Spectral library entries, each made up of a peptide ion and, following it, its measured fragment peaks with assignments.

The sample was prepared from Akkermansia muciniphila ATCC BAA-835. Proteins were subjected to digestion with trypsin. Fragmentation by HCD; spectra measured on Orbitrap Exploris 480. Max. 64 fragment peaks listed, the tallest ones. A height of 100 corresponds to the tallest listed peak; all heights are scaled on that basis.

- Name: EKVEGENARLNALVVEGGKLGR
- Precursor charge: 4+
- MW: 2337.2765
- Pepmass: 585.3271
102.0549 15 [a1]
110.0711 26
129.1021 100
175.1188 9 [y1]
201.1234 12 [VE-CO internal]
222.1235 9
229.1177 11 [VE internal]
240.1340 59 [b2-H2O]
244.1650 14
294.1839 24 [y6²⁺]
339.2034 16 [b3-H2O]
345.2242 14 [y3]
349.7001 14 [y7-H2O²⁺]
357.2130 20 [b3]
358.7054 16 [y7²⁺]
408.2401 29 [y8²⁺]
457.7729 10 [y9²⁺]
491.9116 15
527.7668 12
530.3425 14 [y5]
538.2734 12
553.0665 14 [y21⁴⁺]
553.3161 19 [y21⁴⁺ 13C]
576.5675 9
576.8151 9
580.5693 10
580.8230 71 [prec-H2O⁴⁺]
581.0740 89 [prec-NH3⁴⁺]
587.3624 79 [y6]
590.6655 11
618.3508 28 [y18³⁺]
647.3309 27 [b12-H2O²⁺]
648.3426 11
656.3377 36 [b12²⁺]
661.3633 36 [y19³⁺]
665.6953 10
666.0289 16
668.8339 41
670.3455 16
689.8765 9
694.3885 41 [y20³⁺]
695.3734 15
698.3891 14 [y7-H2O]
698.8821 9
699.3817 11 [y7-NH3]
703.8727 22 [b13-H2O²⁺]
712.8777 28 [b13²⁺]
716.4045 89 [y7]
726.3941 20
735.4031 12
737.3652 26
753.4113 17 [b14-H2O²⁺]
753.9019 10 [b14-NH3²⁺]
762.4138 22 [b14²⁺]
769.4122 18
815.4742 67 [y8]
914.5406 22 [y9]
927.0210 17 [y18²⁺]
939.5045 9
955.4635 9
991.5499 10 [y19²⁺]
1068.5427 9
1167.6125 16
1266.6841 10
Chance of being right: 99%

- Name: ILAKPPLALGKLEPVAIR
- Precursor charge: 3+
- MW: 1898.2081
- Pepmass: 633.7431
129.1021 38
157.1334 4 [LA-CO internal]
175.1188 5 [y1]
185.1284 2 [LA internal]
186.1235 5 [GK internal]
199.1804 20 [a2]
200.1392 17 [AK internal]
227.1753 16 [b2]
274.1869 3
278.1846 2 [y5²⁺]
298.2119 4 [b3]
299.2110 1
308.1960 2 [PPL internal]
313.2235 2 [LAK internal]
379.2362 3 [PPLA internal]
440.2847 2
463.2974 2 [y8²⁺]
491.8029 2 [y9²⁺]
491.9761 8
492.3124 11
534.6753 2 [y15³⁺]
535.0065 3
549.3436 2 [PPLALG internal]
555.3611 25 [y5]
558.3531 2 [y16³⁺]
583.8632 2 [y11²⁺]
596.0505 5 [y17³⁺]
608.4113 2 [b12²⁺]
625.3610 2
626.3221 2
635.3533 4
640.4086 2 [y12²⁺]
672.9380 2 [b13²⁺]
677.4385 5
684.4044 14 [y6]
688.9343 9 [y13²⁺]
691.4504 2
728.4631 2 [y14-H2O²⁺]
728.9557 2
733.4961 1 [b7]
737.4608 100 [y14²⁺]
737.8298 1
772.5066 1
797.4888 18 [y7]
801.5093 9 [y15²⁺]
802.9370 2
804.5347 6 [b8]
836.4581 2
837.0291 17 [y16²⁺]
859.4789 6
876.5684 3
893.5794 4
894.0693 3
917.6231 4 [b9]
919.5602 4
925.5807 3 [y8]
974.6408 3 [b10]
982.6045 11 [y9]
989.6525 2
990.5135 1
995.4743 4
1095.6852 3 [y10]
1166.7207 2 [y11]
1376.8632 2 [y13]
Chance of being right: 99%

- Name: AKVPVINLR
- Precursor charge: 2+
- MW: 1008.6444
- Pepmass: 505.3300
120.0808 1
129.1021 23
136.0759 1
169.1333 2 [VP-CO internal]
175.1190 2 [y1]
183.1140 1 [b2-NH3]
183.1490 2
185.1647 1
197.1286 2 [VP internal]
200.1393 24 [b2]
227.1391 2
256.1655 12
271.2126 1 [a3]
281.1971 10 [b3-H2O]
282.1781 2 [b3-NH3]
288.2022 1 [y2]
299.2075 20 [b3]
356.2293 9 [y6²⁺]
405.7667 1 [y7²⁺]
515.3304 4 [y4]
614.3979 4 [y5]
694.4268 2 [y6-NH3]
711.4504 100 [y6]
715.8348 1
796.3844 2
810.5206 19 [y7]
Chance of being right: 99%

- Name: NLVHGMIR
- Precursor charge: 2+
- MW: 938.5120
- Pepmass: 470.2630
110.0712 19 [imm H]
120.0812 2
129.1021 22
130.0862 11
136.0754 10
147.1126 43
155.1176 4
166.0610 2
175.1188 13 [y1]
183.1126 7
185.1651 3
195.0880 2 [HG internal]
197.1290 3
200.1152 2
200.1392 57 [a2]
211.1079 3 [b2-NH3]
211.1800 6
220.1082 2
228.1343 34 [b2]
228.1685 2
237.1348 6 [VH internal]
246.1812 15
249.1593 10
277.1554 2
288.2039 2 [y2]
296.1972 2
307.1652 49 [y5²⁺]
326.1292 2 [HGM internal]
327.2025 11 [b3]
339.1813 2
351.1551 7
356.6991 20 [y6²⁺]
361.6914 11
395.7240 2
413.2343 6
416.3014 2
418.2342 17
419.2431 4 [y3]
439.2098 2 [HGMI internal]
453.2341 2
461.2558 2 [prec-H2O²⁺]
461.7476 18 [prec-NH3²⁺]
464.2581 3 [b4]
474.2789 2
476.2646 51 [y4]
482.3090 2
531.3249 3
534.2699 2
561.3041 3
564.2452 3
596.2972 6 [y5-NH3]
613.3234 100 [y5]
623.3062 3
637.3447 2
662.3654 21
670.3344 3
695.3655 3 [y6-NH3]
701.3021 10
712.3915 58 [y6]
722.3729 4
765.4041 3 [b7]
783.4106 4
825.4301 16
835.4680 4
Chance of being right: 99%